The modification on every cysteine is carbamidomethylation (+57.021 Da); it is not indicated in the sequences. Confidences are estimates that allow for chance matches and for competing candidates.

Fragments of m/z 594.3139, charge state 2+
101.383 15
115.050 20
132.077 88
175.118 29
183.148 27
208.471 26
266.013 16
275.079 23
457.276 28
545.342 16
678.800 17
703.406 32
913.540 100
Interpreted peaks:
175.118 y(1) +R
545.342 y(4) +KLE
703.406 y(6) +SA
913.540 y(8) +PI
457.276 y(8)^2+
275.079 b(2) +NC
Peptide: NCPISAKLER, 0.90
Monoisotopic mass: 1186.6128 Da | Intensity explained: 52% | Backbone bonds with an ion: 4 of 9 | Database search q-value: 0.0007 | Protein match: Microtubule-actin cross-linking factor 1, isoforms 1/2/3/4/5 (MACF1, Q9UPN3) | Residues: 4824-4833 | Order taken from the database: N1-C2, P3-I4, S5-A6, K7-E9

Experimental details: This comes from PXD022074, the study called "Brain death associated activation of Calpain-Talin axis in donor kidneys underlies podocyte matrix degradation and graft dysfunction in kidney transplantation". The sample under study is from Homo sapiens. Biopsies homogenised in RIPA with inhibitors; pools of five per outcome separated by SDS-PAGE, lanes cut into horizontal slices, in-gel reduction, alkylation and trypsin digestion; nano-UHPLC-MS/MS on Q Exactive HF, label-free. Sample conditions: run type: fraction series; material: kidney cortex biopsy, pooled; fraction: gel slice 02. enzyme=trypsin. The spectra were recorded on Q Exactive HF.